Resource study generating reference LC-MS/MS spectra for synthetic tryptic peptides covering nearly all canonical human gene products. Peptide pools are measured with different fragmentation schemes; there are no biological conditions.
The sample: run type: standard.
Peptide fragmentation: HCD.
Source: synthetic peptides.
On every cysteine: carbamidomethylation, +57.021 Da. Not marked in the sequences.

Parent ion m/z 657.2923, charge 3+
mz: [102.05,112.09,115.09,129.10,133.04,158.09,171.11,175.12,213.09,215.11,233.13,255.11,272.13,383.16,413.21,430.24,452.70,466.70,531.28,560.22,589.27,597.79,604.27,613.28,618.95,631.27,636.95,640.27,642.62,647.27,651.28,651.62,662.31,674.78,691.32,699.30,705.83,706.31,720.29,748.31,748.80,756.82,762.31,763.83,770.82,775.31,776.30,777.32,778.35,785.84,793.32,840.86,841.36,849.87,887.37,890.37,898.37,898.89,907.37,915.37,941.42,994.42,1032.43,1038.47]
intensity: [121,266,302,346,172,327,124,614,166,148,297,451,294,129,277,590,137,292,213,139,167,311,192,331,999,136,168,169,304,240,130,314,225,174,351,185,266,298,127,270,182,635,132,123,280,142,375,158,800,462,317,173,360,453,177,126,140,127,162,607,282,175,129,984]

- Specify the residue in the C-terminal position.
  Arginine (R)

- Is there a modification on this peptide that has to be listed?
  No modification to report.

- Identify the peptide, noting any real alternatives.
  DRQCSERPYSCTPTGR 99%

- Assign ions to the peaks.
  102.05 immonium E, 112.09 immonium R-NH3, 133.04 immonium C(cam), 158.09 y1-NH3, 175.12 y1, 215.11 y2-NH3, 255.11 b2-NH3, 272.13 b2, 383.16 b3-NH3, 413.21 y4-NH3, 430.24 y4, 466.70 b7^2, 531.28 y5, 560.22 b4, 589.27 y10-NH3^2, 597.79 y10^2, 618.95 y15^3, 631.27 b10-H2O^2, 640.27 b10^2, 647.27 b5, 651.28 p-H2O^3, 651.62 p-NH3^3, 662.31 y11^2, 691.32 y6, 705.83 y12^2, 720.29 b11^2, 762.31 b12-NH3^2, 770.82 b12^2, 776.30 b6, 777.32 y13-NH3^2, 778.35 y7, 785.84 y13^2, 840.86 y14-H2O^2, 841.36 y14-NH3^2, 849.87 y14^2, 898.37 b15^2, 915.37 b7-NH3, 941.42 y8, 1038.47 y9